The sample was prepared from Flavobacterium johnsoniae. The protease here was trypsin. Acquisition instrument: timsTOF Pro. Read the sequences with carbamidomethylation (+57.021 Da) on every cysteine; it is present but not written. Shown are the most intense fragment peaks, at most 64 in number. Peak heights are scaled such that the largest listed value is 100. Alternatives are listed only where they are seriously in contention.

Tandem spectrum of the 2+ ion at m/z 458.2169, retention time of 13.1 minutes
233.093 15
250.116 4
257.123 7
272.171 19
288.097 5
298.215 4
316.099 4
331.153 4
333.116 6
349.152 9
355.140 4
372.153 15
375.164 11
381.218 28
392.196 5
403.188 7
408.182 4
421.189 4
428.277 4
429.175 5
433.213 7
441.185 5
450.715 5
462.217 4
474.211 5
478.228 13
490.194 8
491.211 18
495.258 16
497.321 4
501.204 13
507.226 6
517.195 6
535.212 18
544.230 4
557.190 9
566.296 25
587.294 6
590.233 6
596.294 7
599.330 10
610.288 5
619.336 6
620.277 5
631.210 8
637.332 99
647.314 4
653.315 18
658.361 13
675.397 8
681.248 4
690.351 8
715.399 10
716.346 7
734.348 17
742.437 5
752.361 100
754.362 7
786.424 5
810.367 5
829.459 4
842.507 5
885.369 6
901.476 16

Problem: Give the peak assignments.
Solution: y7 = 752.361 | y6 = 637.332 | y3 = 381.218 | y5 = 566.296 | b5 = 535.212 | y7-H2O = 734.348 | y4 = 495.258 | internal DAAN = 372.153 | y4-NH3 = 478.228 | internal ANY = 349.152 | internal AAN = 257.123 | b6-NH3 = 681.248

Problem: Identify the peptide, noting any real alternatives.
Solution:
* YDAANYAK | 99%

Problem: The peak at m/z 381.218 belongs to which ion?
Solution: m/z 381.218 is identified as y3, representing the last 3 residues (YAK), charge 1+.

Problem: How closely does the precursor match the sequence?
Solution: The m/z should be 458.2140 in theory, so the error is +6.4 ppm.

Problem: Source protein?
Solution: SusD/RagB family nutrient-binding outer membrane lipoprotein (BKM63_19115, A0A1J7BNC7), residues 387 to 394.